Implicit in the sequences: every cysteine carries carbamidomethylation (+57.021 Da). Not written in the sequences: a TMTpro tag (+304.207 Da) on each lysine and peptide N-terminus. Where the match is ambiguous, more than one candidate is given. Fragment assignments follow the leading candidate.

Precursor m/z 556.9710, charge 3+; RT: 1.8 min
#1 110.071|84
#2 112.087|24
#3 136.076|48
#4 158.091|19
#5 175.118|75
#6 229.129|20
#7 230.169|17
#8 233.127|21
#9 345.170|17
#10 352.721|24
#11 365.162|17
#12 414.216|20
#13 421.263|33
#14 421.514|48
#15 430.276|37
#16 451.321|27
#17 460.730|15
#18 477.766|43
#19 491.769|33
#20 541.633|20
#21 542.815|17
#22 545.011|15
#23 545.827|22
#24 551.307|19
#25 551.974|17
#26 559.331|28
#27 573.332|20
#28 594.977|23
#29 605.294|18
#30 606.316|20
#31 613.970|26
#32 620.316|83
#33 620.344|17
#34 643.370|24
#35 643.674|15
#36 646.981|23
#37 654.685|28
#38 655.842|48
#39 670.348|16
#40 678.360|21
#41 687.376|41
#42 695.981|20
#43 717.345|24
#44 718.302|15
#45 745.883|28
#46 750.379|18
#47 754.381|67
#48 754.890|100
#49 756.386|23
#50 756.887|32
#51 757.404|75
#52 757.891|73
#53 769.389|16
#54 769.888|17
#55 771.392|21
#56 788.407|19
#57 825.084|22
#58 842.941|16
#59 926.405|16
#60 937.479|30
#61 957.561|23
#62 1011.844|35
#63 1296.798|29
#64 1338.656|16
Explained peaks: imm. R-NH3 (112.087); imm. Y (136.076); y1-NH3 (158.091); y1 (175.118); y2-NH3 (229.129); y4 (430.276); y8-NH3^2 (460.730); b6^2 (491.769); b2-NH3 (573.332); b8^2 (620.316); b9^2 (655.842); y6-NH3 (670.348); y6 (687.376); y8 (937.479)
Best match: REAASYQEALAR
Estimated probability: 0.70
Alternatives: something else - 0.30
Precursor neutral mass: 1667.891 Da

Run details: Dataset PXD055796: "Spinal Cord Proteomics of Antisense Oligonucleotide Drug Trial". The analysed material came from Homo sapiens. Conditions of this sample: run type: fraction series; material: spinal cord tissue; extract: high-pH reversed-phase peptide fraction; fraction: 54. The proteins had been digested by trypsin. Acquisition details: instrument Orbitrap Astral, fragmentation HCD.